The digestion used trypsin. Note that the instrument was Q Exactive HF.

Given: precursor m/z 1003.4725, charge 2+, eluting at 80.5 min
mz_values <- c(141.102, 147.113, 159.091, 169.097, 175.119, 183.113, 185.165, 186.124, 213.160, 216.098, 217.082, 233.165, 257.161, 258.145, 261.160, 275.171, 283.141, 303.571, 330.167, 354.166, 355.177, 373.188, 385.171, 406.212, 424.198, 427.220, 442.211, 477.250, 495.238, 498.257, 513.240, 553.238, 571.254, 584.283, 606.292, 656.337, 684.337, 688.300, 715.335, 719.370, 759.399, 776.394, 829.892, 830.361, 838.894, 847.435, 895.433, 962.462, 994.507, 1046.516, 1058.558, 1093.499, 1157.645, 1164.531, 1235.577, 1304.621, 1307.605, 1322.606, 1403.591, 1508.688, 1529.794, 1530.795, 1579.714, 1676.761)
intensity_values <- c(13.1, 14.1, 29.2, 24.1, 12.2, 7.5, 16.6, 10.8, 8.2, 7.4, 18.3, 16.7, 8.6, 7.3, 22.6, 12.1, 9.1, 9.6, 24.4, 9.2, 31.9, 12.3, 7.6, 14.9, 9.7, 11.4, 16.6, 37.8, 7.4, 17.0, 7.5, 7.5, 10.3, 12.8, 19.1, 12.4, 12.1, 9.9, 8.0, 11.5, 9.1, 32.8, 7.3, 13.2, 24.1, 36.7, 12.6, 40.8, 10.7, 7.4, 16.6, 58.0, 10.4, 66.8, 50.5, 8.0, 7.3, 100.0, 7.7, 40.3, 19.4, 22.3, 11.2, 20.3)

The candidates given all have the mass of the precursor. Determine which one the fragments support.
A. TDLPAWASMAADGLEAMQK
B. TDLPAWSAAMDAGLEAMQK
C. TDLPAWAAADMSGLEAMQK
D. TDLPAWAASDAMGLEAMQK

Candidate B.

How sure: secure
Labelled peaks:
* 1322.606 = y13+
* 1164.531 = y11+
* 1093.499 = y10+
* 1235.577 = y12+
* 962.462 = y9+
* 1508.688 = y14+
* 477.250 = y4+
* 847.435 = y8+
* 776.394 = y7+
* 355.177 = internal PAW
* 159.091 = imm. W
* 330.167 = b3+
* 169.097 = internal PA
* 838.894 = y16++
* 1676.761 = y16+
* 606.292 = y5+
* 217.082 = b2+
* 498.257 = b5+
* 442.211 = internal PAWS
* 406.212 = y3+
* 147.113 = y1+
* 141.102 = internal PA-CO
* 584.283 = internal PAWSAA
* 895.433 = y17++
* 656.337 = a6+
* 275.171 = y2+
* 684.337 = b6+
* 719.370 = y6+
* 427.220 = b4+
* 1579.714 = y15+
* 257.161 = y2-H2O+
* 258.145 = y2-NH3+
* 829.892 = y16-H2O++